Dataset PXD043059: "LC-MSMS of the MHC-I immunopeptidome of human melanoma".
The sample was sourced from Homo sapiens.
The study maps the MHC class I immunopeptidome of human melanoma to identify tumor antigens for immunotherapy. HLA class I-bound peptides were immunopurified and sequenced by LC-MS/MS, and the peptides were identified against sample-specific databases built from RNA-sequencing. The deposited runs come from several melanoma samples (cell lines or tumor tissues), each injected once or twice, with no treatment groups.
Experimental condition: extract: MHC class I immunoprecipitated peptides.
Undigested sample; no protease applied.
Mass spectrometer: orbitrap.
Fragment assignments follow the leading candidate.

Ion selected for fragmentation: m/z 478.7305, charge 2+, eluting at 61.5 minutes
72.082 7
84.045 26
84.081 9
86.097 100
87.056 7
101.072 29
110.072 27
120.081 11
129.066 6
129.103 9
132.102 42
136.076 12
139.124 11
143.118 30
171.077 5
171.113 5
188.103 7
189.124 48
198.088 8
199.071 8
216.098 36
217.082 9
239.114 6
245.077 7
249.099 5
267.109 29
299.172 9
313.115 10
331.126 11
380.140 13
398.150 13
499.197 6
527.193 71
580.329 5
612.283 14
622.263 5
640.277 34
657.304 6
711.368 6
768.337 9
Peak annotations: 132.102 -> y1 +L; 189.124 -> y2 +G; 267.109 -> b2 +HE; 398.150 -> b3 +M; 527.193 -> b4 +E; 640.277 -> b5 +I; 768.337 -> b6 +Q; 171.113 -> y2-H2O; 299.172 -> y3-H2O; 249.099 -> b2-H2O; 380.140 -> b3-H2O; 622.263 -> b5-H2O; 239.114 -> a2; 499.197 -> a4; 612.283 -> a5; 84.045 -> immonium E-H2O; 86.097 -> immonium L/I; 101.072 -> immonium Q; 110.072 -> immonium H
Peptide call: HEMEIQGL (0.99)
Modifications: none
Theoretical neutral mass: 955.4433 Da
Share of listed intensity explained: 69%
Bonds covered: 6 of 7
Species: Homo sapiens
Measured neutral mass: 955.446 Da
Order taken from the database: H1-E2